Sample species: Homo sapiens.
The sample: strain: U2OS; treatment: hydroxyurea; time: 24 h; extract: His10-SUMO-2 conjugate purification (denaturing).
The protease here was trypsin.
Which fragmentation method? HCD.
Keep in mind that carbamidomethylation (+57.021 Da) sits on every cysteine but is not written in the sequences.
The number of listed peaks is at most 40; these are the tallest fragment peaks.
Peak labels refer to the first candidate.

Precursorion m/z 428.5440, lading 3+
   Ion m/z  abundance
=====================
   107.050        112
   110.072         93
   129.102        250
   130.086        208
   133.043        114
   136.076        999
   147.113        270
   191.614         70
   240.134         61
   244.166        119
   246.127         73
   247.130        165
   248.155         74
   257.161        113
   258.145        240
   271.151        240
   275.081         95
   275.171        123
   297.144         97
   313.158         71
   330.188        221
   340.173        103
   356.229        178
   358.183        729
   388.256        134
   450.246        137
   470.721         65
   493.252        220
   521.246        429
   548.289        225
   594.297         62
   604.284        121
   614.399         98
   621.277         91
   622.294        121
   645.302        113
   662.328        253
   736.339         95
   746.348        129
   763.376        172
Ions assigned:
  147.11 y1
  275.17 y2
  388.26 y3
  548.29 y4
  662.33 y5
  763.38 y6
  271.15 b2
  358.18 b3
  521.25 b4
  622.29 b5
  736.34 b6
  129.10 y1-H2O
  130.09 y1-NH3
  257.16 y2-H2O
  258.15 y2-NH3
  645.30 y5-NH3
  746.35 y6-NH3
  340.17 b3-H2O
  604.28 b5-H2O
  330.19 a3
  493.25 a4
  594.30 a5
  275.08 internal NC
  133.04 imm(C(cam))
  136.08 imm(Y)
Top candidate: RNSYTNCLQK, probability 0.99
Modified residues: only the fixed ones
Theoretical neutral mass: 1282.6088 Da
Backbone bonds with an ion: 8 of 9
Observed mass: 1282.610 Da
Residues whose order the peaks leave open: R1-N2